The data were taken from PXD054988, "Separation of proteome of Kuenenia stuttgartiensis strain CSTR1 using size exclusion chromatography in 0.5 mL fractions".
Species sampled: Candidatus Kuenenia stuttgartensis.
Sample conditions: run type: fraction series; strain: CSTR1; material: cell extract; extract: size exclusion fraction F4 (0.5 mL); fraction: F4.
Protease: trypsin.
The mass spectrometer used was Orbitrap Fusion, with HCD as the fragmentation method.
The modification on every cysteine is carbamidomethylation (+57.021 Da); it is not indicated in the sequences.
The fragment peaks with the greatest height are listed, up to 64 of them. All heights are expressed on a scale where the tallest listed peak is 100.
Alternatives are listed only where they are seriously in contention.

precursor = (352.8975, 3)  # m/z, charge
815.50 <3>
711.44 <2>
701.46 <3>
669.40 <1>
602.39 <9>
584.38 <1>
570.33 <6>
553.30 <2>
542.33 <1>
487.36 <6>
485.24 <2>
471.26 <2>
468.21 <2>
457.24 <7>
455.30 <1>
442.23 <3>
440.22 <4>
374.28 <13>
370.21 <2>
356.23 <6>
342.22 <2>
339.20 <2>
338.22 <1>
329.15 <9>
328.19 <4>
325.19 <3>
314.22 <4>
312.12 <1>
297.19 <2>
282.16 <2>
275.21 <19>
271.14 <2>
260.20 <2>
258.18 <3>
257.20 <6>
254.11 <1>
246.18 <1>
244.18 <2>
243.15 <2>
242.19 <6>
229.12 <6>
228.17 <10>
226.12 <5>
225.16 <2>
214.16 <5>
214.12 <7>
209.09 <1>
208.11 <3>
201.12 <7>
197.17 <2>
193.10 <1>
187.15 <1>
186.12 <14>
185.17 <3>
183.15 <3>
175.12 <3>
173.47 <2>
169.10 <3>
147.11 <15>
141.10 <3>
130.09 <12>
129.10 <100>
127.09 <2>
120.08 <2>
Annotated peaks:
- y1-H2O, 129.10
- y2, 275.21
- y1, 147.11
- y3, 374.28
- y1-NH3, 130.09
- y5, 602.39
- NVD internal, 329.15
- KNVD internal, 457.24
- b5, 570.33
- y4, 487.36
- b3, 356.23
- b2, 242.19
- y2-H2O, 257.20
- VDI internal, 328.19
- NVDI internal, 442.23
- y7, 815.50
- y6, 701.46
- y2-NH3, 258.18
- b5-NH3, 553.30
- y4++, 244.18
- KNV internal, 342.22
- b2-NH3, 225.16
- b3-NH3, 339.20
- a5, 542.33
- b4, 455.30
- y5-H2O, 584.38
- b3-H2O, 338.22
Candidate sequences: {"LKNVDIVKK": "confident"}
Chemical formula: C48H89N13O13 | Monoisotopic mass: 1055.6703 Da | Intensity explained: 68% | Cleavages seen: 7 of 8 | Protein: 50S ribosomal protein L17 (rplQ, Q1Q167) | Position in protein: 80-88 | Species: Kuenenia stuttgartiensis | Neutral mass: 1055.671 Da | Residues the ladder does not order: L1-K2